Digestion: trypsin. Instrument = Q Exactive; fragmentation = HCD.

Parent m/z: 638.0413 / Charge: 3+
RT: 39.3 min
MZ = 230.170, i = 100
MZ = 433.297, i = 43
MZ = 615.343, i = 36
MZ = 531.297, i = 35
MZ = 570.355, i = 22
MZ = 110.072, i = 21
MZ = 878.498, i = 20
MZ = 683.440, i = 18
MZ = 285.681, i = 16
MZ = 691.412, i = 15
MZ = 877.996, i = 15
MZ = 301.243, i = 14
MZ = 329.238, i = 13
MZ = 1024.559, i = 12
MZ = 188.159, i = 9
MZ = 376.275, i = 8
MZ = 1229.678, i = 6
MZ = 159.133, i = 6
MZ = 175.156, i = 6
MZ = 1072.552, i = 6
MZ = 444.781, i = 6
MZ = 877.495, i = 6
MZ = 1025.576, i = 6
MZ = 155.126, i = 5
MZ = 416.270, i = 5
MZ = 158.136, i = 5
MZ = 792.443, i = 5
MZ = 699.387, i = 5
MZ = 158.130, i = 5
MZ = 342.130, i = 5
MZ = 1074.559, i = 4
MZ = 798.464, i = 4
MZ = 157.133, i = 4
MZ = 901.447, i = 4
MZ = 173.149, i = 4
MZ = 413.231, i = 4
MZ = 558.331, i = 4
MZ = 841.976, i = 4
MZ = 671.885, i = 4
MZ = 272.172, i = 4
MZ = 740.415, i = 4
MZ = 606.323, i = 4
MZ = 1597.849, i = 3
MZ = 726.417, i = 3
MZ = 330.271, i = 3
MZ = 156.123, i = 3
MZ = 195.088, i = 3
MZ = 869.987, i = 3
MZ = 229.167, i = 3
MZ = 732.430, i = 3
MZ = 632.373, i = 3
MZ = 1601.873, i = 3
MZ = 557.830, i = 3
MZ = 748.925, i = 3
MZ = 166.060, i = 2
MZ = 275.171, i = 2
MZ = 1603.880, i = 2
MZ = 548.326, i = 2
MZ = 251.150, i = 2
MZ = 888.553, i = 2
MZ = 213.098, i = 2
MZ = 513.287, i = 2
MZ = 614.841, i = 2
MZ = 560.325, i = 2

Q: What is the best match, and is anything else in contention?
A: {"(tmt)-VSDK(tmt)PEDIHGK(tmt)": "99%"}

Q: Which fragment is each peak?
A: 110.072 [Imm-H] | 195.088 [int(HG)] | 230.170 [cleaved tag] | 251.150 [int(IH)] | 285.681 [y3^2+] | 301.243 [a1] | 329.238 [b1] | 342.130 [int(PED)] | 376.275 [y1] | 416.270 [b2] | 433.297 [y2] | 444.781 [b4^2+] | 513.287 [b3-H2O] | 531.297 [b3] | 557.830 [b6^2+] | 560.325 [int(SDK(tmt))] | 570.355 [y3] | 615.343 [b7^2+] | 671.885 [b8^2+] | 683.440 [y4] | 691.412 [y8^2+] | 699.387 [int(DK(tmt)PE)] | 740.415 [b9^2+] | 748.925 [y9^2+] | 792.443 [y10^2+] | 798.464 [y5] | 888.553 [b4] | 1024.559 [y7] | 1229.678 [b7]

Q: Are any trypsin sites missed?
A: Zero.

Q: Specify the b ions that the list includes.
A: b1, b2, b3, b4, b6, b7, b8 and b9.

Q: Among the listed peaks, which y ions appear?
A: y1, y2, y3, y4, y5, y7, y8, y9 and y10.

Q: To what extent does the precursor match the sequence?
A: That is an error of -0.7 ppm, since the calculated m/z is 638.0417.